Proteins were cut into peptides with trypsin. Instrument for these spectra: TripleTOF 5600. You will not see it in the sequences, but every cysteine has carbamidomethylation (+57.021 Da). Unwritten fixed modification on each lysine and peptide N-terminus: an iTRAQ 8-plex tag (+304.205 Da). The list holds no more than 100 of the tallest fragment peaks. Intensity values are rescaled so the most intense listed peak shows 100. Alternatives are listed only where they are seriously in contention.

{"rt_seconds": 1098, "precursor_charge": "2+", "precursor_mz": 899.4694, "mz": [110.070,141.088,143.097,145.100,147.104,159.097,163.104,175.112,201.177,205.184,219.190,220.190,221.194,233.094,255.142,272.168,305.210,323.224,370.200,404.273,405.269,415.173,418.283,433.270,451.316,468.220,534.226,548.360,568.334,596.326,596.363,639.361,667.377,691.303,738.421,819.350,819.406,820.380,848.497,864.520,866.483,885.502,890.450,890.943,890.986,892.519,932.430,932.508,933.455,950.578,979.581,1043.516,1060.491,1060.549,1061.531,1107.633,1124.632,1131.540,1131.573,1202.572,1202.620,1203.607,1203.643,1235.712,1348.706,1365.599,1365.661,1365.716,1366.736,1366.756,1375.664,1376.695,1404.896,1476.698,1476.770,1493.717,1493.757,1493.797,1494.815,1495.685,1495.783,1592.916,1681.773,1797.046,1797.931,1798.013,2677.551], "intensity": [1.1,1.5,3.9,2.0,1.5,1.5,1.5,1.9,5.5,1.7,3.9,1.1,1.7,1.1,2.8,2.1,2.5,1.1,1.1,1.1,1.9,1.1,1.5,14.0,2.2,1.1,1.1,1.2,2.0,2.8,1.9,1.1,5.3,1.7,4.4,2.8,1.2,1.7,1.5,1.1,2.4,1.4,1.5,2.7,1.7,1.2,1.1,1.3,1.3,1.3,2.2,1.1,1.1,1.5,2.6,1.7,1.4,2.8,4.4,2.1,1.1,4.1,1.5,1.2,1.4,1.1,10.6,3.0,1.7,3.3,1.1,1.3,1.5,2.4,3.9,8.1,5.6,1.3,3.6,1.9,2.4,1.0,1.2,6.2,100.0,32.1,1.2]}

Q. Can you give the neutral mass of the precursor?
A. 1796.924 Da [(m/z − 1.00728) × 2].

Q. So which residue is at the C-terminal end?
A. Arginine [R].

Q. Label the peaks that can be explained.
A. 255.14 (y2-17), 272.17 (y2), 305.21 (tag ion), 405.27 (a1), 415.17 (y3-17), 433.27 (b1), 568.33 (a2), 596.33 (b2), 667.38 (b3), 691.30 (y5), 738.42 (b4), 819.35 (y6), 866.48 (b5), 890.45 (precursor-18(2+)), 890.94 (precursor-17(2+)), 932.43 (y7), 1060.49 (y8), 1131.54 (y9), 1202.57 (y10), 1348.71 (b9-18), 1365.66 (y11), 1366.74 (b9)

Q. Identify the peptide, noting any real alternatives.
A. QYAAQLQQMCPR
Conf.: confident, 99%
Runners-up: none close

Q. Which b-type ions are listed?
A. b1, b2, b3, b4, b5 and b9.

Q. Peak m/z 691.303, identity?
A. The peak at m/z 691.303 belongs to y5, i.e. the last 5 residues (QMCPR), charge 1+.

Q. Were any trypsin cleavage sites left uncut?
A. It has none.

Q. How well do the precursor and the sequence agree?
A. Computed m/z 899.4557, giving +15.2 ppm error.